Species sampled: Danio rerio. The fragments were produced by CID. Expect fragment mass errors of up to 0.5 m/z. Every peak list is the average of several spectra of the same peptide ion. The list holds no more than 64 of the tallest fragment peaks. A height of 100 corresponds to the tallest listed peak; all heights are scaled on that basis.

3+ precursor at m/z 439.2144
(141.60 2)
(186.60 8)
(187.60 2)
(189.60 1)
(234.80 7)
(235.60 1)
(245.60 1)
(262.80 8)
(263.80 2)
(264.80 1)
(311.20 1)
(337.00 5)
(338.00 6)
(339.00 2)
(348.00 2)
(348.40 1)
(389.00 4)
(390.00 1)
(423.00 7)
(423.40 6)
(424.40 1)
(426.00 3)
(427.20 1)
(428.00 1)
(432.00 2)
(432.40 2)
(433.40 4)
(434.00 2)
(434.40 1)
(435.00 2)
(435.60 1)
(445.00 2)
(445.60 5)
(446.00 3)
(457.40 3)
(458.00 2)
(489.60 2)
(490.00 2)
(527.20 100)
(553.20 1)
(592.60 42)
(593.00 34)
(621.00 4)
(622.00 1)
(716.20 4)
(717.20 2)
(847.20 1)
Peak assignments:
338.00,y2
621.00,y5
389.00,y6++
445.60,y7++
527.20,y8++
592.60,y9++
426.00,b3
348.00,b5++
234.80,a2
622.00,y5 iso1
Matches: {"MMYLRPGEYR": "secure, 99%"}
Formula: C58H90N16O15S2; Explained intensity: 59%; Backbone bonds with an ion: 6 of 9; Residues whose order the peaks leave open: P6-E8, Y9-R10